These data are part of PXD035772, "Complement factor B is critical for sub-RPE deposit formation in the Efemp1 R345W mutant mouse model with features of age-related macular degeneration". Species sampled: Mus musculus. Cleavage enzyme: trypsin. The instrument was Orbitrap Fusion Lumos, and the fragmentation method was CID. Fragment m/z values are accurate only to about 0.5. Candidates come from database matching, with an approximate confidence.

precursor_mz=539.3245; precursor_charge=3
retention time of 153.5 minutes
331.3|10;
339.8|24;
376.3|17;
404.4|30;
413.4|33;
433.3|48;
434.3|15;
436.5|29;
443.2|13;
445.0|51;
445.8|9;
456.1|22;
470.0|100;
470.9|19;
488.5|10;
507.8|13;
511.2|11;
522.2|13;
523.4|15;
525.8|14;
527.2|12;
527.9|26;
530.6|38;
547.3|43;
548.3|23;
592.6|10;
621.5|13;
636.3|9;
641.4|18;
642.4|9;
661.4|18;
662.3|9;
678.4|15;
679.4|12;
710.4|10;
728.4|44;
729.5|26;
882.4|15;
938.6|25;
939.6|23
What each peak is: y4++ (339.8), y1 (376.3), b6-H2O++ (404.4), b6++ (413.4), y2 (433.3), y2 isotope (434.3), y6++ (445.0), b7++ (470.0), y7++ (488.5), y3 (547.3), b9++ (592.6), b4 (641.4), b4 isotope (642.4), y4-NH3 (661.4), y4-NH3 isotope (662.3), y4 (678.4), b5-H2O (710.4), b5 (728.4), b5 isotope (729.5), b7 (938.6)
Putative peptide: (+229.16)-NILASPIMNGK(+229.16)
Estimated confidence: confident
Alternatives: nothing close
Formula: C66[13C]8H128N16[15N]2O19S
Error: -1.0 ppm
Explained intensity: 62%
Bond coverage: 7 of 10
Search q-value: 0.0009
Protein's organism: Mus musculus
Observed mass: 1614.952 Da
Stretches of unproven order: N1-A4